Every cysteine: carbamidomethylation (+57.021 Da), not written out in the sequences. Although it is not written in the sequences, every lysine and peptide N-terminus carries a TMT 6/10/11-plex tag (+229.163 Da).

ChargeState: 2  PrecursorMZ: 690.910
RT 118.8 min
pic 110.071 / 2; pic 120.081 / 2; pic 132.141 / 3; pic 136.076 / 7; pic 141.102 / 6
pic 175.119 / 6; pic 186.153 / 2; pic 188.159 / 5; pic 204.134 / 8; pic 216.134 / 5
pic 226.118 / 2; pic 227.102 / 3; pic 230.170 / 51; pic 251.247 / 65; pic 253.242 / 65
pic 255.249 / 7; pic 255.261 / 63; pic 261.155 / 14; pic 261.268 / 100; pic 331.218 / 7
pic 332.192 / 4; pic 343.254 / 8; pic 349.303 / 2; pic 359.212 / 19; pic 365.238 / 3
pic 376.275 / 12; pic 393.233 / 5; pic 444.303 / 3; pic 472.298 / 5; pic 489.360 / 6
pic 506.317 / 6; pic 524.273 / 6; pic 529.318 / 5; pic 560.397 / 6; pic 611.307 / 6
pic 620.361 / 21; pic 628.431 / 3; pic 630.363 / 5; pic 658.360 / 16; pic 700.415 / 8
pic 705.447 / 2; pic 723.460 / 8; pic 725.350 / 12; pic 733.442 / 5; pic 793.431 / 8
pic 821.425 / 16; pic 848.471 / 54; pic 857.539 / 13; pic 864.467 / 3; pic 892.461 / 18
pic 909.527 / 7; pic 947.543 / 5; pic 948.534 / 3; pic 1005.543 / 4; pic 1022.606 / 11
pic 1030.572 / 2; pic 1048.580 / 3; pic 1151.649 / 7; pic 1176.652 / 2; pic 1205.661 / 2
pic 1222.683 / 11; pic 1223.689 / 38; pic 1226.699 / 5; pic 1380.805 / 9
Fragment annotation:
376.275 → y1 +K
489.360 → y2 +L
560.397 → y3 +A
723.460 → y4 +Y
909.527 → y6 +GE
1022.606 → y7 +L
359.212 → b1 +E
472.298 → b2 +L
529.318 → b3 +G
658.360 → b4 +E
821.425 → b5 +Y
892.461 → b6 +A
1005.543 → b7 +L
705.447 → y4-H2O
331.218 → a1
444.303 → a2
630.363 → a4
793.431 → a5
864.467 → a6
1380.805 → precursor
136.076 → immonium Y
230.170 → cleaved tag
Interpretation: ELGEYALK
How sure: 0.99
PTMs: only the fixed ones
Elemental formula: C58[13C]8H107N11[15N]2O18
Explained intensity: 28%
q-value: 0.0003
Protein match: Omega-crystallin (MGAL_10B070892, A0A8B6GTS1)
Position in protein: 471-478
Organism: Mytilus galloprovincialis
Precursor neutral mass: 1379.805 Da

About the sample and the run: The biological source of the sample is Mytilus galloprovincialis. Recorded for this sample: run type: fraction series; material: gills; mixed conditions: control, solvent control (acetone) and TDCPP 10 µg/L at 7 and 28 days; extract: high pH reversed-phase peptide fraction; fraction: fraction 4. Proteins were proteolysed with trypsin. Instrument: LTQ Orbitrap Elite.